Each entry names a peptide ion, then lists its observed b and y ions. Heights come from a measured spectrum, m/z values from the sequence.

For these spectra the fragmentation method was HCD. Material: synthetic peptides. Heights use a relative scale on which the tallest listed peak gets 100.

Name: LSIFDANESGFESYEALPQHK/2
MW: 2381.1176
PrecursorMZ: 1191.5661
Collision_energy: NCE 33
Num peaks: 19
147.113 3 y(1)
201.123 13 b(2)
284.172 36 y(2)
314.207 3 b(3)
412.230 4 y(3)
509.283 100 y(4)
622.367 11 y(5)
693.404 12 y(6)
822.447 5 y(7)
890.425 4 b(8)
985.510 5 y(8)
1072.542 6 y(9)
1201.585 8 y(10)
1348.653 3 y(11)
1405.675 6 y(12)
1492.707 10 y(13)
1621.749 4 y(14)
1735.792 3 y(15)
1806.829 2 y(16)

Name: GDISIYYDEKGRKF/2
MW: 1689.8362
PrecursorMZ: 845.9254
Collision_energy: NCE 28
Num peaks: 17
286.140 12 b(3)
373.172 35 b(4)
486.256 14 b(5)
507.304 24 y(4)
603.301 36 y(9) 2+
635.399 15 y(5)
649.319 15 b(6)
659.843 33 y(10) 2+
703.359 52 y(11) 2+
759.901 73 y(12) 2+
763.386 54 b(13) 2+
764.441 37 y(6)
879.468 35 y(7)
1042.532 67 y(8)
1205.595 100 y(9)
1318.679 18 y(10)
1405.711 21 y(11)

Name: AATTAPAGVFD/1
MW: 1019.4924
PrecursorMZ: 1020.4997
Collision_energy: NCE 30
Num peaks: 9
143.081 4 b(2)
244.129 8 b(3)
281.113 14 y(2)
345.177 9 b(4)
416.214 8 b(5)
605.293 100 y(6)
641.325 2 b(8)
676.330 11 y(7)
740.394 4 b(9)

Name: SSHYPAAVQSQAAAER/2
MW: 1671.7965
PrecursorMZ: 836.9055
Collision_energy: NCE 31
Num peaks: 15
175.119 2 y(1)
312.130 55 b(3)
475.194 27 b(4)
599.812 2 y(12) 2+
643.283 1 b(6)
681.344 2 y(13) 2+
732.363 6 y(7)
749.873 4 y(14) 2+
813.389 2 b(8)
860.422 7 y(8)
959.490 7 y(9)
1030.528 5 y(10)
1101.565 6 y(11)
1198.617 100 y(12)
1361.681 9 y(13)